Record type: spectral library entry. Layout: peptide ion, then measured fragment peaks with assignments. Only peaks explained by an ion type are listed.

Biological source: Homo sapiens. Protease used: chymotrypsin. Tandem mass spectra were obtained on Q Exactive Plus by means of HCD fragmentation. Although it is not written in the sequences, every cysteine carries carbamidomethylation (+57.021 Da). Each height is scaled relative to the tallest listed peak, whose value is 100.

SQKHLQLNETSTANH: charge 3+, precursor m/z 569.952
[
101.071 (I=11) [immonium Q]
102.055 (I=9) [immonium E]
110.072 (I=82) [immonium H]
156.077 (I=100) [y1+]
171.076 (I=8) [internal TS-H2O]
189.087 (I=8) [internal TS]
199.071 (I=8) [b2-NH3+]
216.098 (I=43) [b2+]
228.134 (I=9) [internal LN]
242.150 (I=14) [internal LQ]
244.092 (I=16) [internal NE]
251.150 (I=9) [internal HL]
252.109 (I=10) [y2-H2O+]
253.092 (I=11) [y2-NH3+]
270.119 (I=43) [y2+]
341.156 (I=22) [y3+]
353.187 (I=15) [b6-NH3++]
361.700 (I=20) [b6++]
409.729 (I=8) [b7-NH3++]
418.243 (I=24) [b7++]
442.204 (I=33) [y4+]
463.241 (I=28) [b4-H2O+]
466.750 (I=11) [b8-NH3++]
475.268 (I=12) [b8++]
511.223 (I=11) [y5-H2O+]
512.211 (I=11) [y5-NH3+]
529.235 (I=66) [y5+]
531.275 (I=9) [b9-NH3++]
539.786 (I=15) [b9++]
563.949 (I=13) [precursor-H2O+++]
564.279 (I=23) [precursor-NH3+++]
581.796 (I=9) [b10-NH3++]
590.311 (I=9) [b10++]
594.338 (I=20) [b5+]
612.270 (I=8) [y6-H2O+]
613.260 (I=11) [y6-NH3+]
630.285 (I=69) [y6+]
682.831 (I=8) [y12++]
722.396 (I=28) [b6+]
741.315 (I=15) [y7-H2O+]
742.301 (I=9) [y7-NH3+]
746.877 (I=12) [y13++]
759.322 (I=26) [y7+]
835.477 (I=16) [b7+]
856.344 (I=10) [y8-NH3+]
873.368 (I=30) [y8+]
986.451 (I=9) [y9+]
]
Reliability: secure

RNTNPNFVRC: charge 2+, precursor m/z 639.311
[
112.087 (I=9) [immonium R-NH3]
120.081 (I=14) [immonium F]
179.048 (I=11) [y1+]
254.124 (I=4) [b2-NH3+]
318.121 (I=25) [y2-NH3+]
422.705 (I=7) [b7++]
486.238 (I=16) [b4+]
541.778 (I=7) [b9-NH3++]
550.288 (I=35) [b9++]
550.785 (I=36) [b9++ isotope]
630.306 (I=12) [precursor-H2O++]
630.797 (I=100) [precursor-NH3++]
697.339 (I=11) [b6+]
792.382 (I=12) [y6+]
844.396 (I=12) [b7+]
906.415 (I=7) [y7+]
943.466 (I=12) [b8+]
1007.454 (I=9) [y8+]
1121.505 (I=15) [y9+]
]
Reliability: secure

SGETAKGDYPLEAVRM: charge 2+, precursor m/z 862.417
[
102.055 (I=4) [immonium E]
136.076 (I=5) [immonium Y]
145.060 (I=5) [b2+]
187.072 (I=3) [internal GE]
200.139 (I=12) [internal AK]
213.086 (I=5) [internal ET-H2O]
231.097 (I=4) [internal ET]
274.103 (I=17) [b3+]
301.187 (I=5) [internal TAK]
306.159 (I=8) [y2+]
357.139 (I=12) [b4-H2O+]
375.150 (I=13) [b4+]
405.226 (I=4) [y3+]
418.194 (I=4) [a5+]
428.176 (I=29) [b5-H2O+]
446.187 (I=21) [b5+]
476.264 (I=19) [y4+]
574.281 (I=6) [b6+]
605.308 (I=6) [y5+]
613.297 (I=3) [b7-H2O+]
631.306 (I=9) [b7+]
639.828 (I=24) [y11++]
675.348 (I=10) [y12++]
725.871 (I=15) [y13++]
746.328 (I=21) [b8+]
787.890 (I=10) [b15++]
790.396 (I=4) [y14++]
815.442 (I=43) [y7+]
853.411 (I=24) [precursor-H2O++]
909.393 (I=12) [b9+]
978.505 (I=49) [y8+]
1093.534 (I=16) [y9+]
1150.553 (I=100) [y10+]
1248.569 (I=5) [b12+]
1278.651 (I=31) [y11+]
1349.688 (I=11) [y12+]
1450.723 (I=3) [y13+]
]
Reliability: secure